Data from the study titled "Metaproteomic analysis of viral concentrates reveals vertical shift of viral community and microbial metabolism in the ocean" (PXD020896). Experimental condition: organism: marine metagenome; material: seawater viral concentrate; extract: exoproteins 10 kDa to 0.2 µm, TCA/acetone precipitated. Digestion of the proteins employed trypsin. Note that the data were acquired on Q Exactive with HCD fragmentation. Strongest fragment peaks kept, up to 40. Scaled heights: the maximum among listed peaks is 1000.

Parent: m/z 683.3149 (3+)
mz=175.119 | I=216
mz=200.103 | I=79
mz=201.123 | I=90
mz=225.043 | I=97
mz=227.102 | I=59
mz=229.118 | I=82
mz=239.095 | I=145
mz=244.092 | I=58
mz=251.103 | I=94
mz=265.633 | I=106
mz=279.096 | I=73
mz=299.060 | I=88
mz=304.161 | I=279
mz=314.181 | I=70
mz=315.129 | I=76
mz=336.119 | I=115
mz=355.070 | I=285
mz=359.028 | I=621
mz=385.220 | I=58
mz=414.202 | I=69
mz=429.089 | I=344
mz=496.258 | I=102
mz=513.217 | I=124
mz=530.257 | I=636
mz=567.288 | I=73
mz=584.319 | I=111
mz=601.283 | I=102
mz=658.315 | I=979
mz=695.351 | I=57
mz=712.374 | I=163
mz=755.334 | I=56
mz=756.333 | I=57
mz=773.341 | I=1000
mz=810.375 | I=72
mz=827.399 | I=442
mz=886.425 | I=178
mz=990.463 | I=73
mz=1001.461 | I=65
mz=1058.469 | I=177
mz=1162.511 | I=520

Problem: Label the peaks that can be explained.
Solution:
- y1+ +R, 175.119
- y2+ +E, 304.161
- y4+ +PE, 530.257
- y4++, 265.633
- y6+ +GA, 658.315
- y7+ +D, 773.341
- y8+ +I, 886.425
- y9+ +D, 1001.461
- y10+ +G, 1058.469
- b3+ +KGQ, 314.181
- b4+ +A, 385.220
- b6+ +QA, 584.319
- b7+ +Q, 712.374
- b8+ +D, 827.399
- b8++, 414.202
- b9+ +Y, 990.463
- b11+ +GD, 1162.511
- y7-H2O+, 755.334
- b6-NH3+, 567.288
- b7-NH3+, 695.351
- b8-NH3+, 810.375
- internal QA, 200.103
- internal DI-CO, 201.123
- internal PE, 227.102
- internal DI, 229.118
- internal QD, 244.092
- internal DY-CO, 251.103
- internal DY, 279.096
- internal AQD, 315.129
- internal DYG, 336.119

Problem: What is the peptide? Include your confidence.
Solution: KGQAQAQDYGDIDGAPEER
Probability: 99%

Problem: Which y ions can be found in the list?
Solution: y1, y2, y4, y6, y7, y8, y9 and y10.

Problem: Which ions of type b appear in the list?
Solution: b3, b4, b6, b7, b8, b9 and b11.